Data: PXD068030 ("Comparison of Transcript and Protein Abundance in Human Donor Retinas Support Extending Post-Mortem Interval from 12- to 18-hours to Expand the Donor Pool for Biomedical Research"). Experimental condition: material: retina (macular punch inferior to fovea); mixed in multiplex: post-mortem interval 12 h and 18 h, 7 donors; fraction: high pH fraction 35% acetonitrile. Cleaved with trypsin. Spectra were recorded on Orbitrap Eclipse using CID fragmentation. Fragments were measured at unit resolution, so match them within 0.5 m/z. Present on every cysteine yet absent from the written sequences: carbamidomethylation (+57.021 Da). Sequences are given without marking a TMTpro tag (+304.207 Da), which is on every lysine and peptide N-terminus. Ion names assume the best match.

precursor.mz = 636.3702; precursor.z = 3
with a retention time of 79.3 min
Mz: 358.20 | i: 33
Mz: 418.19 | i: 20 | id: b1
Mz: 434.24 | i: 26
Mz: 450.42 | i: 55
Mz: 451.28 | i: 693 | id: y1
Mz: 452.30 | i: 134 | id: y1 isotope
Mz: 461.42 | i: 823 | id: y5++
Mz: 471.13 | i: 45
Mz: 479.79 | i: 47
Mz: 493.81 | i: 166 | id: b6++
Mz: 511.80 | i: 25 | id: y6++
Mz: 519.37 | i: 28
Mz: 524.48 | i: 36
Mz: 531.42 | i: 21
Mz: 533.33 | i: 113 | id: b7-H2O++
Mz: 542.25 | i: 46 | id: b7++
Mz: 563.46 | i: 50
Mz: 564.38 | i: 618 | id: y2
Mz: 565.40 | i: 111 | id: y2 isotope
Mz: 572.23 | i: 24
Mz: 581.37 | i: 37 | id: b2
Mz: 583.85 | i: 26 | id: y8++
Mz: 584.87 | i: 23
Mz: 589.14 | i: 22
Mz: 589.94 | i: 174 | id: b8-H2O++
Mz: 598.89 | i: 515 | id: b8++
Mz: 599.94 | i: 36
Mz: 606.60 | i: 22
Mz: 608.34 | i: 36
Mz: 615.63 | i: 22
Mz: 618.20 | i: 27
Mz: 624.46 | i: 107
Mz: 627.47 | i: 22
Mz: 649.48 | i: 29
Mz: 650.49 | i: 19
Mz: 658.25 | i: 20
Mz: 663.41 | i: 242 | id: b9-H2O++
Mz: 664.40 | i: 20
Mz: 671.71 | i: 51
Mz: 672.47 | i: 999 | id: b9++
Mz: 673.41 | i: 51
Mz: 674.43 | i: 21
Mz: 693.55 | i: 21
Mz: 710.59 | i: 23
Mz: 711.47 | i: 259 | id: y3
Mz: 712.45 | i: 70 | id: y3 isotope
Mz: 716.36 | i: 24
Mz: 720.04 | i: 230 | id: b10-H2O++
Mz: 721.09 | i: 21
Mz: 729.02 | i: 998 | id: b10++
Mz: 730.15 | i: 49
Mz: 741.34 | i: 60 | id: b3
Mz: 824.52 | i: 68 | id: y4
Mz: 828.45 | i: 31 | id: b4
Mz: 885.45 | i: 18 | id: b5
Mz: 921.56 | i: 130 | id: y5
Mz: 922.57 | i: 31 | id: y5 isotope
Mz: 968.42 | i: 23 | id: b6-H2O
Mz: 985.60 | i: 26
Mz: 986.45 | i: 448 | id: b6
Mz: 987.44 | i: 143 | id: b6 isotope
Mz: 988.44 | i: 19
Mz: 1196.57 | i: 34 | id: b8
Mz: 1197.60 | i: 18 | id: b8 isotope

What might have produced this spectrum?
LYCSGTPLFLK (prob. 0.99)